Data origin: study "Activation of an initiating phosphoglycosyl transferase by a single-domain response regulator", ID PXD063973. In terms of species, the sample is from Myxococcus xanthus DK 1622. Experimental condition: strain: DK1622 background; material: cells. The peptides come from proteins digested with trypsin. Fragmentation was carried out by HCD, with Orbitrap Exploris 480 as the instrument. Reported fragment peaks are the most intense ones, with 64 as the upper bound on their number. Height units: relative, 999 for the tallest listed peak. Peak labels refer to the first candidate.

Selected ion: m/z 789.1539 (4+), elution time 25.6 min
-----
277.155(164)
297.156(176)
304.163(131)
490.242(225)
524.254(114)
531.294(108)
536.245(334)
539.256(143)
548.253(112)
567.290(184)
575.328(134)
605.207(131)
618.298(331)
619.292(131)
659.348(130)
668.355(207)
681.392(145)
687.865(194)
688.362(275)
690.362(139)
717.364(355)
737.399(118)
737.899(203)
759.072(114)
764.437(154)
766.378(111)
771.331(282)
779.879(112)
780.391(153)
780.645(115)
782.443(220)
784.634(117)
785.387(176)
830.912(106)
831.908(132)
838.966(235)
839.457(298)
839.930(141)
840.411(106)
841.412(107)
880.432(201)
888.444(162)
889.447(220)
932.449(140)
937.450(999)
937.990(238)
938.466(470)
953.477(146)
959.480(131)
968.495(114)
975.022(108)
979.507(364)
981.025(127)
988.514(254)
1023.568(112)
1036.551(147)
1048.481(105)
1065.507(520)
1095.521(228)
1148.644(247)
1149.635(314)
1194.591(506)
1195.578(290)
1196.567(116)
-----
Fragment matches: 490.242 -> y4; 618.298 -> y5 +Q; 717.364 -> y6 +V; 880.432 -> y7 +Y; 937.450 -> y8 +G; 1065.507 -> y9 +Q; 536.245 -> b4; 932.449 -> b8; 1095.521 -> b9 +Y; 548.253 -> b9++; 1194.591 -> b10 +V; 831.908 -> b15++; 888.444 -> b16++ +I; 937.990 -> b17++ +V; 988.514 -> b18++ +T; 659.348 -> b18+++; 1048.481 -> y9-NH3; 524.254 -> y9-H2O++; 737.399 -> y13-H2O++; 737.899 -> y13-NH3++; 539.256 -> b9-H2O++; 979.507 -> b18-H2O++; 1036.551 -> b19-NH3++
Candidates: {"YRTDPPTTYVPAKGDIVTIQGYVQNNSR": "99%"}
Precursor error: -0.8 ppm; Share of listed intensity explained: 46%; Cleavages seen: 14 of 27; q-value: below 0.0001; Organism: Myxococcus xanthus